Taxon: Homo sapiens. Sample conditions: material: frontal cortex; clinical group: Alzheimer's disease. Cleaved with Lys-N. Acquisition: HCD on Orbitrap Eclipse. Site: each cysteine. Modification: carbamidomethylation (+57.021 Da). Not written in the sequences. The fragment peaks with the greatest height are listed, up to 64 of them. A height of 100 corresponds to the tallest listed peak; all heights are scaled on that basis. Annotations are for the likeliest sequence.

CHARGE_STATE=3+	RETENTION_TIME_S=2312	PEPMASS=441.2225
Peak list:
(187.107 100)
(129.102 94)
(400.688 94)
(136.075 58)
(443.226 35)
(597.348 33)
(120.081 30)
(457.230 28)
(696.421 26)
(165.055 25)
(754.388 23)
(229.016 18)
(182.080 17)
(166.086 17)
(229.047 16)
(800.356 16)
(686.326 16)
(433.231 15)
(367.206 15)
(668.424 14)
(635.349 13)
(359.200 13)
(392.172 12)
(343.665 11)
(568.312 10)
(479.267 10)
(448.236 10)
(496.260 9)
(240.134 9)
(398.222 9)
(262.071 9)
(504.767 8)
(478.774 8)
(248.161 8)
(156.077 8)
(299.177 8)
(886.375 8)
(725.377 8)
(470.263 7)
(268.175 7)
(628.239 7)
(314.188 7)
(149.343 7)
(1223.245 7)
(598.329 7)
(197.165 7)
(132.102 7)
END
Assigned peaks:
- 182.080: y1 +Y
- 686.326: b5
- 343.665: b5++
- 800.356: b6 +N
- 400.688: b6++
- 457.230: b7++ +I
- 240.134: b2-NH3
- 120.081: b2-H2O++
- 392.172: b6-NH3++
- 504.767: b8-H2O++
- 136.075: immonium Y
Rank 1: KQYEHNIINY
Assignment confidence: 90%
PTMs: none
Molecular formula: C60H88N16O18
Intensity explained: 32%
Bond coverage: 4 of 9
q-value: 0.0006
Precursor neutral mass: 1320.646 Da
Order taken from the database: K1-H5, I8-N9